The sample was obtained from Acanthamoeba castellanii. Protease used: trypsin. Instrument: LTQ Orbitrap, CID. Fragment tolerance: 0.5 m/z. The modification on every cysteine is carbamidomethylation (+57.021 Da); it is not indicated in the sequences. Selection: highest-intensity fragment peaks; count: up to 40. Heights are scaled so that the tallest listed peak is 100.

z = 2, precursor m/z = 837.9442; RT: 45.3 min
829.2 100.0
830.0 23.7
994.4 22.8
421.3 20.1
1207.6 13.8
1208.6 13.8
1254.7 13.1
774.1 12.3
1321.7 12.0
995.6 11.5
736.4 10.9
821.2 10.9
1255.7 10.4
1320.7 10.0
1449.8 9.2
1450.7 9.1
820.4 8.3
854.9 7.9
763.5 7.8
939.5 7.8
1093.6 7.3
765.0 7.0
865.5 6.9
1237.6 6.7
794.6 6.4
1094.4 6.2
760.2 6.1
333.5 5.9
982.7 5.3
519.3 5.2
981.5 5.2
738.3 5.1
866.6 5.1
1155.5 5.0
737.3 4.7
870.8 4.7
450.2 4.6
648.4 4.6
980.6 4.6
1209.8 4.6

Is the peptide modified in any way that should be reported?
Negative.

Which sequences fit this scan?
KPELNVEETVDFVR
Confidence: 0.90

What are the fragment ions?
parent-H2O 2+ at 829.2, y8 at 994.4, y3 at 421.3, y10 at 1207.6, b11 at 1254.7, y13 2+ at 774.1, y6 at 736.4, b11 isotope at 1255.7, y11 at 1320.7, y12 at 1449.8, y12 isotope at 1450.7, b8 at 939.5, y9 at 1093.6, y13-H2O 2+ at 765.0, y7 at 865.5, b11-NH3 at 1237.6, y9 isotope at 1094.4, y4-NH3 at 519.3, y6 isotope at 737.3, b4-H2O at 450.2

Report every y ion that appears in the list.
y3, y6, y7, y8, y9, y10, y11, y12 and y13.

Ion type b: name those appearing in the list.
b8 and b11.

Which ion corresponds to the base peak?
The identity of the m/z 829.2 peak is parent-H2O 2+: the whole peptide after loss of water.

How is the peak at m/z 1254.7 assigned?
The peak at m/z 1254.7 is b11: the first 11 residues (KPELNVEETVD), charge 1+.